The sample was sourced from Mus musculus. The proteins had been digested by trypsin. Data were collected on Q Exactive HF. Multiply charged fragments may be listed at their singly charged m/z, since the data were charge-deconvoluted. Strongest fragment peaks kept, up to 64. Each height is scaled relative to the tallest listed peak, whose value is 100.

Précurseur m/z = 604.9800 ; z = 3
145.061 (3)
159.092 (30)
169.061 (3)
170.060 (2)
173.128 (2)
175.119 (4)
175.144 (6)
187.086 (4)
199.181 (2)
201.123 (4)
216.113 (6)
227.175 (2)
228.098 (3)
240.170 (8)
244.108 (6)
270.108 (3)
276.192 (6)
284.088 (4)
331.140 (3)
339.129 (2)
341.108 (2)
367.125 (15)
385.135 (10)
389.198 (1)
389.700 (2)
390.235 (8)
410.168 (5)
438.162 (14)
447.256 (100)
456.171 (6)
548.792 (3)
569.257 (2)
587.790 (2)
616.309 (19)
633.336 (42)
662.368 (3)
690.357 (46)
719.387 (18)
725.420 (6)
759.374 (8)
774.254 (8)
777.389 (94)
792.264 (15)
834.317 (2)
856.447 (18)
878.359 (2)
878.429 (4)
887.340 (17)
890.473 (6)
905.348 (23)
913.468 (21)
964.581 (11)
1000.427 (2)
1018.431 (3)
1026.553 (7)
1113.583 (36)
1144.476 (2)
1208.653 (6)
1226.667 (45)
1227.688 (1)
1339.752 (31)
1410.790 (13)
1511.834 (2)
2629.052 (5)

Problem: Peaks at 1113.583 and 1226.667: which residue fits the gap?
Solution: The residue mass of leucine or isoleucine (L/I) is 113.084, which matches the gap of 113.084.

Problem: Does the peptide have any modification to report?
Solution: No reportable modification.

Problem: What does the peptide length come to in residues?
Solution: Residue count: 18.

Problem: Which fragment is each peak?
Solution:
- 175.12: y1 +R
- 662.37: y6
- 719.39: y7 +G
- 856.45: y8 +H
- 913.47: y9 +G
- 1026.55: y10 +L
- 1113.58: y11 +S
- 1226.67: y12 +L
- 1339.75: y13 +I
- 1410.79: y14 +A
- 1511.83: y15 +T
- 1208.65: y12-H2O
- 169.06: b2-H2O
- 284.09: b3-H2O
- 385.14: b4-H2O
- 456.17: b5-H2O
- 569.26: b6-H2O

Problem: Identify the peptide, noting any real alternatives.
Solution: EGDTAILSLGHGSMVAVR
Estimated probability: 99%

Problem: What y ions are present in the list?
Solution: y1, y6, y7, y8, y9, y10, y11, y12, y13, y14 and y15.

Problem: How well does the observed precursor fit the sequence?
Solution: Referenced to the computed m/z of 604.9806, the error is -1.0 ppm.

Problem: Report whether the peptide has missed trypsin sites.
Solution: No site was missed.